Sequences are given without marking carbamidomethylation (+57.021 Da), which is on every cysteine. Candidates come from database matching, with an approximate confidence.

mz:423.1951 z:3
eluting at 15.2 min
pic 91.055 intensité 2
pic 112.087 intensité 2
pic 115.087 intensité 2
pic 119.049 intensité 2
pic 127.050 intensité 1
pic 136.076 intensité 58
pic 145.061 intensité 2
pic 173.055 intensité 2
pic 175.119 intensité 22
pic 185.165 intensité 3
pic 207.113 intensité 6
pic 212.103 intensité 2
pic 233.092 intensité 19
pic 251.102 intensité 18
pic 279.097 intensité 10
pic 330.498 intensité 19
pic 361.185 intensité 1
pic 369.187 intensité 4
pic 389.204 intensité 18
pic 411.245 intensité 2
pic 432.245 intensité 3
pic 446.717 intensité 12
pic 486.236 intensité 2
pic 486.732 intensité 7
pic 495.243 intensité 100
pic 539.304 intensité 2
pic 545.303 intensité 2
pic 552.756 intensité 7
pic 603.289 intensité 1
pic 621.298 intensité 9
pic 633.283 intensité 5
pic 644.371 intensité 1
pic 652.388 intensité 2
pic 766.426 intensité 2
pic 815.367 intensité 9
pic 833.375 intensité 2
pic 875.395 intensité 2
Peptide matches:
1. YDPDRPYADR (confidence 0.99)
Chemical formula: C55H78N16O19; Explained intensity: 80%; Bond coverage: 7 of 9; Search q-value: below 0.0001; Protein's organism: Nezara viridula; Observed mass: 1266.563 Da; Residues the ladder does not order: P6-Y7, A8-D9
Labelled peaks: 175.119 y1+; 361.185 y3+; 621.298 y5+; 389.204 y6++; 446.717 y7++; 495.243 y8++; 330.498 y8+++; 552.756 y9++; 279.097 b2+; 603.289 y5-H2O+; 875.395 y7-NH3+; 486.236 y8-H2O++; 486.732 y8-NH3++; 251.102 a2+; 369.187 int PDR; 112.087 immonium R-NH3; 136.076 immonium Y

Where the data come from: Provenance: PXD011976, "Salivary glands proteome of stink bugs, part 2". This one is from Nezara viridula. Salivary gland proteomes of two phytophagous stink bugs, the invasive brown marmorated stink bug and the native southern green stink bug, were characterised by LC-MS/MS to compare salivary protein functions relevant to plant-insect interactions. This part of the dataset holds the southern green stink bug sample. Conditions of this sample: material: salivary glands; sex and stage: mature female; extract: soluble protein extract, trypsin digest. The proteins were cleaved with trypsin. Tandem mass spectra were obtained on Q Exactive Plus.